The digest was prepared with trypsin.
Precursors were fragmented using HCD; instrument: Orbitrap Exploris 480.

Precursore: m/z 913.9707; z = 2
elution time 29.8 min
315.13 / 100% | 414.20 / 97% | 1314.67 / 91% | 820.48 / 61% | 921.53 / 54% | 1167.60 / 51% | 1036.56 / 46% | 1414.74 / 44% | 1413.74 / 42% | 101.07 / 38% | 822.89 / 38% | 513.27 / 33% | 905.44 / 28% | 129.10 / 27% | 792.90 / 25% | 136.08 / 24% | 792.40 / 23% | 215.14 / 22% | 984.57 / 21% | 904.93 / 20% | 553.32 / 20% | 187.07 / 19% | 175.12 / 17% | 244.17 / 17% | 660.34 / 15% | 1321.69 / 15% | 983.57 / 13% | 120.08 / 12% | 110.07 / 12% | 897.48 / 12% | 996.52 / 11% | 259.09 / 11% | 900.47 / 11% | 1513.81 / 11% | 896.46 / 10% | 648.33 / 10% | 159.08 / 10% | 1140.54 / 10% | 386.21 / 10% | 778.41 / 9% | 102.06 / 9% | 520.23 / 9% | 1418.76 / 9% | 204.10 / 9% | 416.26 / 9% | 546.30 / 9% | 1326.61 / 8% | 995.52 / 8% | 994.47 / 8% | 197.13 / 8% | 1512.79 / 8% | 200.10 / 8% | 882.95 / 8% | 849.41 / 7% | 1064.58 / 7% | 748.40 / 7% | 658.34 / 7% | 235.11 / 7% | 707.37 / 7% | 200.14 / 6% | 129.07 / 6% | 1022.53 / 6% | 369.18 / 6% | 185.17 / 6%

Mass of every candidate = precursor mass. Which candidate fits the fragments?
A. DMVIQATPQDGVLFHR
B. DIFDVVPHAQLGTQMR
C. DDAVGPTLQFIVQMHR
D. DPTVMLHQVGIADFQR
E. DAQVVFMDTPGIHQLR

(E)
Looking at matched b and y ions, we get 1 for A, 1 for B, 1 for C, 3 for D and 16 for E.

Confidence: 0.99
Matched peaks:
175.12: y1+
416.26: y3+
553.32: y4+
820.48: y7+
921.53: y8+
1036.56: y9+
1167.60: y10+
1314.67: y11+
1413.74: y12+
707.37: y12++
1512.79: y13+
187.07: b2+
315.13: b3+
414.20: b4+
513.27: b5+
660.34: b6+
748.40: y13-NH3++
159.08: a2+
386.21: a4+
200.10: AQ internal
101.07: Imm-Q
110.07: Imm-H
120.08: Imm-F
1414.74: y12+ isotope
1513.81: y13+ isotope